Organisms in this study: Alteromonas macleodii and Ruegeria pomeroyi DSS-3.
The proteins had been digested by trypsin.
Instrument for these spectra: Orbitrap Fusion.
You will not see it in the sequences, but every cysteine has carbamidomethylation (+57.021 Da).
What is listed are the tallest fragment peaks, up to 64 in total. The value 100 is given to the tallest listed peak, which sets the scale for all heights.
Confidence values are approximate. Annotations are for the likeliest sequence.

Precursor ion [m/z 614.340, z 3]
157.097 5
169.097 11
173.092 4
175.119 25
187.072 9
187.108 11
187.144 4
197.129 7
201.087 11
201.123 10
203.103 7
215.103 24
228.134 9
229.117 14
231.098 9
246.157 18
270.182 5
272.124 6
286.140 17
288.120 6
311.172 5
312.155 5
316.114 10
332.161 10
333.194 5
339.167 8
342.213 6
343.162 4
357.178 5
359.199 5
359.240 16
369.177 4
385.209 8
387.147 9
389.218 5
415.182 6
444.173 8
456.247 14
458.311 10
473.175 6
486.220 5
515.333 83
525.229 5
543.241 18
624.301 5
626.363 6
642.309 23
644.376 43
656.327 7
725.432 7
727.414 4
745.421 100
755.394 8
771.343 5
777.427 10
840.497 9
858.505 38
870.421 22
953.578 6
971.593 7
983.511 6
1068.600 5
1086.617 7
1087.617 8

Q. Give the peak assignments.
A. 157.10 int. GV, 173.09 int. AE-CO, 175.12 y1, 187.07 int. DA, 187.11 a2, 201.09 int. AE, 201.12 int. LD-CO, 203.10 int. TE-CO, 215.10 b2, 228.13 int. AGV, 229.12 int. LD, 231.10 int. TE, 246.16 y2, 270.18 int. GVL, 272.12 int. AEA, 286.14 b3, 288.12 int. TEG, 316.11 int. DAE, 342.21 y3-NH3, 357.18 int. EAGV, 359.24 y3, 385.21 int. GVLD, 415.18 b4, 458.31 y4, 486.22 b5, 515.33 y5, 525.23 b6-H2O, 543.24 b6, 624.30 b7-H2O, 626.36 y6-H2O, 642.31 b7, 644.38 y6, 727.41 y7-H2O, 745.42 y7, 755.39 b8, 840.50 y8-H2O, 858.51 y8, 870.42 b9, 953.58 y9-H2O, 971.59 y9, 983.51 b10, 1068.60 y10-H2O, 1086.62 y10, 1087.62 y10 isotope

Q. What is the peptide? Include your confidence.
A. {"VDAEAGVLDILTEGVLAR": 0.99}

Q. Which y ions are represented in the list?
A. y1, y2, y3, y4, y5, y6, y7, y8, y9 and y10.

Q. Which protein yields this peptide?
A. Phosphogluconate dehydratase (edd, Q5LP20, Ruegeria pomeroyi), residues 546 to 563.

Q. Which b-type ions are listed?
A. b2, b3, b4, b5, b6, b7, b8, b9 and b10.

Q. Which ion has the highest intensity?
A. At m/z 745.421: y7, corresponding to the last 7 residues (TEGVLAR), charge 1+.